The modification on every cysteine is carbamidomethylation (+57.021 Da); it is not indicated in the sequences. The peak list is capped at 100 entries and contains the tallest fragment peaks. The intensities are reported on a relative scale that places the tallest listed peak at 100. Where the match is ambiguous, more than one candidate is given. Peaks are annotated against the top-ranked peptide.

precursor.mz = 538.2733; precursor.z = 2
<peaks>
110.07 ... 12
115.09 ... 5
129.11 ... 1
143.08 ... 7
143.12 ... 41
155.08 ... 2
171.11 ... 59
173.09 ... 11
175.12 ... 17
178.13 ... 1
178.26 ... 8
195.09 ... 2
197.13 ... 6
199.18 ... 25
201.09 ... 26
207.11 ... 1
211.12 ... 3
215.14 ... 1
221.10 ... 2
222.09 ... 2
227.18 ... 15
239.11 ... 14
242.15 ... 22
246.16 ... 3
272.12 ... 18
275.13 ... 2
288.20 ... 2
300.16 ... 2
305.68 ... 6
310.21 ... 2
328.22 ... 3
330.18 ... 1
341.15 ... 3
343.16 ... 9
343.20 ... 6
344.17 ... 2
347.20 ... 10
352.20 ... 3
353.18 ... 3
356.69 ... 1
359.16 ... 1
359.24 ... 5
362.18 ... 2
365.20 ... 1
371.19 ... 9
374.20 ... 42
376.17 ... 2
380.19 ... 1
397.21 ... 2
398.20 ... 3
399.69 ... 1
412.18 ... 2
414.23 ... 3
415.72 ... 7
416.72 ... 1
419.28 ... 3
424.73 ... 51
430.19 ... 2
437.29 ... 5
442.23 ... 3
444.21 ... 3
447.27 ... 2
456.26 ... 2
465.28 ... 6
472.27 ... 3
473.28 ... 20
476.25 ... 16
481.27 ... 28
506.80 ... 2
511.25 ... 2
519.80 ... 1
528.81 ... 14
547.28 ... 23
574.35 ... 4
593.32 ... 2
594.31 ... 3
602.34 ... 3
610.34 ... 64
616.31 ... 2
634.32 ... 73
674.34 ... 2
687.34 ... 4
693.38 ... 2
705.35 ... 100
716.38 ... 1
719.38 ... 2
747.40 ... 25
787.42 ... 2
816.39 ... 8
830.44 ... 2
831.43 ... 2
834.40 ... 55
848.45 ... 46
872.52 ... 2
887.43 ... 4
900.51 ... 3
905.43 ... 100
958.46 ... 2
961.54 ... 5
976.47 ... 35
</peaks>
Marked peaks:
| m/z | ion |
|---|---|
| 705.35 | y7 |
| 905.43 | y9 |
| 634.32 | y6 |
| 171.11 | b2 |
| 834.40 | y8 |
| 143.12 | a2 |
| 976.47 | y10 |
| 201.09 | internal-AE |
| 547.28 | y5 |
| 242.15 | b3 |
| 272.12 | internal-AAE |
| 175.12 | y1 |
| 476.25 | y4 |
| 173.09 | internal-TA |
| 347.20 | y3 |
| 343.16 | internal-AAEA |
| 371.19 | b4 |
| 816.39 | y8-H2O |
| 143.08 | internal-AA |
| 343.20 | a4 |
| 115.09 | internal-AA-CO |
| 687.34 | y7-H2O |
| 887.43 | y9-H2O |
| 246.16 | y2 |
| 353.18 | y7²⁺ |
| 444.21 | y9-H2O²⁺ |
| 442.23 | b5 |
| 414.23 | a5 |
| 958.46 | y10-H2O |
| 155.08 | internal-TA-H2O |
| 616.31 | y6-H2O |
| 344.17 | y7-H2O²⁺ |
| 511.25 | b6-H2O |
| 359.16 | internal-AEAS |
| 330.18 | y3-NH3 |
Suggested sequence: VAAEASAETAR, 99%
Modifications: none; Molecular formula: C43H74N14O18; Calculated mass: 1074.5306 Da; Backbone bonds with an ion: 10 of 10; Observed mass: 1074.532 Da; Residues the ladder does not order: none
Probable second peptide in the scan: ILTHHNALR, charge 2, m/z 537.81; its peaks: b2 227.18, y2 288.20, b3 328.22, y3 359.24, b4 465.28, y4 473.28, b5 602.34, y5 610.34, b6 716.38, y6 747.40, b7 787.42, y7 848.45, b8 900.51, y8 961.54

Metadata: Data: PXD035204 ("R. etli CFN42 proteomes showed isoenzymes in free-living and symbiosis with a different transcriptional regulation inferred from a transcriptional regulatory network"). The sample material stems from Rhizobium etli CFN 42. Sample details: strain: CFN42; material: free-living cells; setting: free-living culture; time: 6 h growth; medium: minimal medium with ammonium chloride and succinate. Protein cleavage by trypsin. Tandem mass spectra were obtained on LTQ by means of HCD fragmentation.